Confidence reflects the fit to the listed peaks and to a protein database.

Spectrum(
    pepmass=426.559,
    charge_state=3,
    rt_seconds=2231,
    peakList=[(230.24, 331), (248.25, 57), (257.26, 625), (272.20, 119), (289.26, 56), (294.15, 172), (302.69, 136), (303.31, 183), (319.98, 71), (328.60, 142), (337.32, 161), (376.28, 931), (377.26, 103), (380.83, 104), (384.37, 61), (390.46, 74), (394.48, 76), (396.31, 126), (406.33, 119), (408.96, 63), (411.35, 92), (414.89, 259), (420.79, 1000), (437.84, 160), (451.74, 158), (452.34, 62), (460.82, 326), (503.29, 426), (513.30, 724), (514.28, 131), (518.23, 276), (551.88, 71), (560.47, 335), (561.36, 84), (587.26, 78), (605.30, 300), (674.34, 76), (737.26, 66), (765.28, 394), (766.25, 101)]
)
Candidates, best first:
1. [+229.1629]-SSNSC[+57.0215]HK[+229.1629] | 0.99
Matched intensity: 64%
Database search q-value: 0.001
From protein: Pro-cathepsin H (Ctsh, P00786)
Species: Rattus norvegicus
Precursor neutral mass: 1276.655 Da
Specificity: one end was not made by the enzyme
Stretches of unproven order: S1-S2
Assigned peaks: 376.28 = y1 +K[+229.1629], 513.30 = y2 +H, 257.26 = y2^2+, 337.32 = y3^2+ +C[+57.0215], 380.83 = y4^2+ +S, 437.84 = y5^2+ +N, 518.23 = b3 +[+229.1629]-SSN, 605.30 = b4 +S, 303.31 = b4^2+, 765.28 = b5 +C[+57.0215], 451.74 = b6^2+ +H, 587.26 = b4-H2O, 294.15 = b4-H2O^2+, 289.26 = a1, 420.79 = precursor-H2O^3+, 377.26 = y1 isotope, 514.28 = y2 isotope, 766.25 = b5 isotope

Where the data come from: The origin of the sample is Rattus norvegicus. Recorded for this sample: strain: Han Wistar (RjHan:WI); time: 12 weeks on diet; diet: CDAA and CSAA animals mixed in one TMT plex. Enzyme: trypsin. Acquisition details: instrument Orbitrap Fusion Lumos, fragmentation CID. Fragment tolerance: 0.5 m/z.